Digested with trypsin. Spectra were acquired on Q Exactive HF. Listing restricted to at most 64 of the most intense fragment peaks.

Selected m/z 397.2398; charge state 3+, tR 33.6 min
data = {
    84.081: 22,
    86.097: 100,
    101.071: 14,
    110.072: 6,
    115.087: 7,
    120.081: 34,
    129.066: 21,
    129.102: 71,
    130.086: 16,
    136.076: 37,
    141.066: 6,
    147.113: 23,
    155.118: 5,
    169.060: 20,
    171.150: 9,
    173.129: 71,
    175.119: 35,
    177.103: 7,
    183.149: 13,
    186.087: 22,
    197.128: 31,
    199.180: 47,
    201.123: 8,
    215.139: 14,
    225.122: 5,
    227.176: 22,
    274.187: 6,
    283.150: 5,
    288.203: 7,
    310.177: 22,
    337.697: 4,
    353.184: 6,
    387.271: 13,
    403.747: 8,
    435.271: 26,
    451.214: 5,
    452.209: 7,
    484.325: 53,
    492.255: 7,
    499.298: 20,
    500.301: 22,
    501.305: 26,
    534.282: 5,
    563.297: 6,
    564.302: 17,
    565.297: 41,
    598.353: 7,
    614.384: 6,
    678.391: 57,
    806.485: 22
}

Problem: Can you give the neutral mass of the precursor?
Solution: Subtract 1.00728 from the m/z and multiply the result by 3: 1188.698 Da.

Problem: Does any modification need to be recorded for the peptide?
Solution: No, none.

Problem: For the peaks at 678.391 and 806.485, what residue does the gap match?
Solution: For a gap of 128.094, the match is lysine (K), with residue mass 128.095.

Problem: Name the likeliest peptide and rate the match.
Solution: GQVVKGSVFLR, very high

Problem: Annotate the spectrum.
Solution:
84.081  Imm-K-17
86.097  Imm-L/I
101.071  Imm-Q
120.081  Imm-F
169.060  b2-17
175.119  y1
186.087  b2
288.203  y2
403.747  y7^2
435.271  y3
499.298  b10-18^2
678.391  y6
806.485  y7

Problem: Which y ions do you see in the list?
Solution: y1, y2, y3, y6 and y7.

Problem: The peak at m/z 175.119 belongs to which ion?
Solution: The ion observed at m/z 175.119 is y1. It represents the last residue (R), charge 1+.